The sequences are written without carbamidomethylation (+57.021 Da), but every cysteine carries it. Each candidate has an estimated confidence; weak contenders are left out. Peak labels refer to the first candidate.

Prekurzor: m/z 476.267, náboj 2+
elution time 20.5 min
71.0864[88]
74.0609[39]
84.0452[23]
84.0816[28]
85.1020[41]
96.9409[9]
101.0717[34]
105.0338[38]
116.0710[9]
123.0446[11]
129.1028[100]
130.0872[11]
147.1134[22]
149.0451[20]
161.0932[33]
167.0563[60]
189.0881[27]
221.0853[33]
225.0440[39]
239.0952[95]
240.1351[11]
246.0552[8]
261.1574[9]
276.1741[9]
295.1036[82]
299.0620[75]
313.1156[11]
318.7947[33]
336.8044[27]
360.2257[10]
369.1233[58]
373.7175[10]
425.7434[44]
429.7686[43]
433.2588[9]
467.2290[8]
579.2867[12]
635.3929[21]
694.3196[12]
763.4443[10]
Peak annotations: 147.1134 y1 +K; 261.1574 y2 +N; 360.2257 y3 +V; 635.3929 y5 +FK; 763.4443 y6 +Q; 425.7434 y7 2+ +S; 189.0881 b2 +TS; 129.1028 y1-H2O; 130.0872 y1-NH3; 373.7175 y6-NH3 2+; 74.0609 a1; 161.0932 a2; 84.0452 Imm-Q-NH3; 84.0816 Imm-K-NH3; 101.0717 Imm-Q
Best match: TSQFKVNK, 0.99
PTMs: none | Chemical formula: C42H70N12O13 | Calculated monoisotopic mass: 950.5185 Da | Intensity explained: 33% | Bonds covered: 6 of 7 | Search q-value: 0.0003 | Neutral mass: 950.519 Da

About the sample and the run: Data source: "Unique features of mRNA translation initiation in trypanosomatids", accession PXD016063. The study covers Leishmania tarentolae and Trypanosoma cruzi strain CL Brener. The peptides result from digestion with trypsin. The instrument was Q Exactive.